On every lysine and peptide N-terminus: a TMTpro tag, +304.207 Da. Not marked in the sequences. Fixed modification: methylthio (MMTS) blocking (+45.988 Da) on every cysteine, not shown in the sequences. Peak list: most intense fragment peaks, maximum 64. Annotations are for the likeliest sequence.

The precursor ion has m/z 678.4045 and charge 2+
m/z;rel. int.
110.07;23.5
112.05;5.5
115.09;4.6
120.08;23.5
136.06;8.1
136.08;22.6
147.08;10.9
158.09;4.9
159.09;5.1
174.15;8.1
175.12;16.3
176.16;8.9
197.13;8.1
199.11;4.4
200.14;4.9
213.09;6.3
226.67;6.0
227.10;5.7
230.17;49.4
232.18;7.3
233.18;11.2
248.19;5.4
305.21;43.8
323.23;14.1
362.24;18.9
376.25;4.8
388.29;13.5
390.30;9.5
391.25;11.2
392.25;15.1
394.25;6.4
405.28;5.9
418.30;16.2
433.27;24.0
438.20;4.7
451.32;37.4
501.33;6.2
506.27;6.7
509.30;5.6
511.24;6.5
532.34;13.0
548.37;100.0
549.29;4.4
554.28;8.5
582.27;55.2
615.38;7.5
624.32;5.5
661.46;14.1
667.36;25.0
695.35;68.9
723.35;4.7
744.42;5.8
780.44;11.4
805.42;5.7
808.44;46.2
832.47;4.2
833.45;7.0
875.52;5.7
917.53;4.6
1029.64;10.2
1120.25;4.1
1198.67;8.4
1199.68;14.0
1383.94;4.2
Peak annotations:
451.32	y1
548.37	y2
661.46	y3
362.24	b1
433.27	b2
582.27	b3
695.35	b4
808.44	b5
405.28	a2
554.28	a3
667.36	a4
780.44	a5
305.21	tag ion
Call: GACLLPK
Posterior probability: 99%
Also possible: none close
Elemental formula: C48[13C]14H108N10[15N]4O14S2
Share of listed intensity explained: 49%
Bonds covered: 6 of 6
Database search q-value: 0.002
Protein: Albumin (ALB, P02769)
Measured neutral mass: 1354.794 Da

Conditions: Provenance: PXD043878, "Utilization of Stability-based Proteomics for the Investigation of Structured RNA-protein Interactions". Sampled organism(s): Homo sapiens. Recorded for this sample: strain: LNCaP; material: nuclear lysate. Proteins were digested with trypsin. Fragmentation: HCD; instrument: Orbitrap Exploris 480.